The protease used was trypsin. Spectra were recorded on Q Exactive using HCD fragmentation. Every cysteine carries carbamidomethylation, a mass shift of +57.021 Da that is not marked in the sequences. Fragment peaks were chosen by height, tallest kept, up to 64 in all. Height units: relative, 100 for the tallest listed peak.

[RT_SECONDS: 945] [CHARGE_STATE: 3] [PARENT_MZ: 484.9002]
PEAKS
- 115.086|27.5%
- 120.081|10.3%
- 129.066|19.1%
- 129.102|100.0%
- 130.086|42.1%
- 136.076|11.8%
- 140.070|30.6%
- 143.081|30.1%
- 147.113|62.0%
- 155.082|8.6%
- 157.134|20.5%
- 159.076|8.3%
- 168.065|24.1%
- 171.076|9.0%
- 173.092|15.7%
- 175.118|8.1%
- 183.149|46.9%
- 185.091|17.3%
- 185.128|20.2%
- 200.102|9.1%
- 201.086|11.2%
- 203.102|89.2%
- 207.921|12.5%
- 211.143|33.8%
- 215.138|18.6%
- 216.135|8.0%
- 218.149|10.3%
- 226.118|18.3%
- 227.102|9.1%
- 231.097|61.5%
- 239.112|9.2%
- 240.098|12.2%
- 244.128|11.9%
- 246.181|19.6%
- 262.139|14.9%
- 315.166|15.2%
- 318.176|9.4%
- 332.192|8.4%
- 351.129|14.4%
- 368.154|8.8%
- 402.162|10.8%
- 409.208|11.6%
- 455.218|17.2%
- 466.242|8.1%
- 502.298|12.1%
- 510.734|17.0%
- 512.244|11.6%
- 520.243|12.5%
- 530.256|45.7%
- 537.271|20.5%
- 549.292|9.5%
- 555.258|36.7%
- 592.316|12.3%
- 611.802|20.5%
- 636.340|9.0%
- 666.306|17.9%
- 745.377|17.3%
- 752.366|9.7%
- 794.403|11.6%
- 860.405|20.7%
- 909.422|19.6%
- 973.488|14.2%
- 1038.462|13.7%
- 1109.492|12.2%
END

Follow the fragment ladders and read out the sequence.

With m/z 484.9002 and charge 3+, the precursor has a neutral mass of 1451.679 Da.

y series, read from the C-terminus, starting from water plus a proton (19.018):
y1 147.113: +128.095 = K
y2 262.139: +115.026 = D
y3 409.208: +147.069 = F
y4 537.271: +128.063 = Q
y5 666.306: +129.035 = E
y6 794.403: +128.097 = K
y7 909.422: +115.019 = D
y8 1038.462: +129.040 = E
What remains between the final y ion and the whole peptide (MH+)? 414.22 = a stretch that the mass alone does not identify

So far the sequence reads (414.22 Da)EDKEQFDK, with masses in place of the unread parts.

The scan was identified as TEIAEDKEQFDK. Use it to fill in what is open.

TEIA accounts for the 414.22 gap (calc. 414.211).
Whole peptide: calculated 1451.678 Da, measured 1451.679.

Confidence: 0.99
Fragment annotation: 147.113: y1, 262.139: y2, 409.208: y3, 537.271: y4, 666.306: y5, 794.403: y6, 909.422: y7, 455.218: y7^2, 1038.462: y8, 555.258: y9^2, 611.802: y10^2, 231.097: b2, 129.102: y1-H2O, 130.086: y1-NH3, 244.128: y2-H2O, 520.243: y4-NH3, 510.734: y8-H2O^2, 203.102: a2, 120.081: imm F